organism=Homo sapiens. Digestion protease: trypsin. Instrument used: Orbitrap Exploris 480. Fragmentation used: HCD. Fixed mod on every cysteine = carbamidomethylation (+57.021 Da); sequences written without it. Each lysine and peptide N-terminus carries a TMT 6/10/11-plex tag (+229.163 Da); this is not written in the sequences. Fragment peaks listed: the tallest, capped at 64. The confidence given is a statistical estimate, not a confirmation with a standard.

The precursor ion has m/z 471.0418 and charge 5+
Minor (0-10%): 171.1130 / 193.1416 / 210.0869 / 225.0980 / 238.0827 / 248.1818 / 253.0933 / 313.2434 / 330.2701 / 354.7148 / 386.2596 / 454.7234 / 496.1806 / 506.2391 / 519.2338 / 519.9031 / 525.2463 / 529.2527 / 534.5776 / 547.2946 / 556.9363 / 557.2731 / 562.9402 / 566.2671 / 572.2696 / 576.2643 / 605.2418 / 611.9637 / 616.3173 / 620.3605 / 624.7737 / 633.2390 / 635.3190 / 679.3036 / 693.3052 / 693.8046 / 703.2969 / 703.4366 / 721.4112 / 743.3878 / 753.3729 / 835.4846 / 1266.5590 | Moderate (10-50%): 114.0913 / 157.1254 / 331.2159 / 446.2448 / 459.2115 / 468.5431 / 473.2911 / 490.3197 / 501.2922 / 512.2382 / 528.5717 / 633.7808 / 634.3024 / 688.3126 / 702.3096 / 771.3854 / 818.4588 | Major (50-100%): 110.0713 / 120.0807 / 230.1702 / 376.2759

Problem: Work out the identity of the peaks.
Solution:
110.0713 imm(H)
114.0913 y1-H2O
120.0807 imm(F)
225.0980 int(SH)
230.1702 cleaved tag
253.0933 int(HD)
331.2159 b1
446.2448 b2
454.7234 b6++
468.5431 b10+++
496.1806 int(HDQD)
512.2382 b7++
534.5776 b12+++
547.2946 b3
576.2643 b8++
616.3173 b4-H2O
624.7737 b9-H2O++
633.7808 b9++
693.3052 b10-H2O++
693.8046 b10-NH3++
702.3096 b10++
743.3878 a5
753.3729 b5-H2O
771.3854 b5
1266.5590 b9

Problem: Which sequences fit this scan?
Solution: TDTSHHDQDHPTFNKI (confidence 99%)

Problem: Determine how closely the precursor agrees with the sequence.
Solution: The m/z calculates to 471.0414, so the error is +0.8 ppm.

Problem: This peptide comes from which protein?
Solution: Alpha-1-antitrypsin (SERPINA1, P01009), residues 35 to 50.